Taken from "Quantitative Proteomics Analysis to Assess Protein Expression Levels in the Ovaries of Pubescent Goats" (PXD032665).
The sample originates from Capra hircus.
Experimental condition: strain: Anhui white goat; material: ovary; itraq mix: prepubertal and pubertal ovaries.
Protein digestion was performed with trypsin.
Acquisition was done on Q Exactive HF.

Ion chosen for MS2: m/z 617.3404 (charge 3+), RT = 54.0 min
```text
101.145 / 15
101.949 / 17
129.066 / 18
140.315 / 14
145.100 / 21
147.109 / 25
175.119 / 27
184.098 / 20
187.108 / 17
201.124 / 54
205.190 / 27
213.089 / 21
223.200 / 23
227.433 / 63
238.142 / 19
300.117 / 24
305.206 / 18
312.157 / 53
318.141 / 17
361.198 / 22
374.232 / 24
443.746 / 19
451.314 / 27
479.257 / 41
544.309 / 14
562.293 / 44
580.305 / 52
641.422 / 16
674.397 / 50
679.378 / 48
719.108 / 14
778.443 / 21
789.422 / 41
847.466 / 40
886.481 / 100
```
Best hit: [iTRAQ8plex]-C[Propionamide]TVVSVPDSLLWR
Est. probability: 90%
Molecular formula: C76[13C]7H136N21[15N]O23S; Share of listed intensity explained: 63%; Bond coverage: 9 of 12; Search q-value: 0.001; Precursor neutral mass: 1848.999 Da
Fragment ions:
175.119 y1
361.198 y2
674.397 y5
789.422 y6
886.481 y7
443.746 y7++
479.257 b1
580.305 b2
679.378 b3
778.443 b4
562.293 b2-H2O
847.466 b5-H2O
187.108 internal VS
201.124 internal TV
213.089 internal PD
300.117 internal PDS
312.157 internal VPD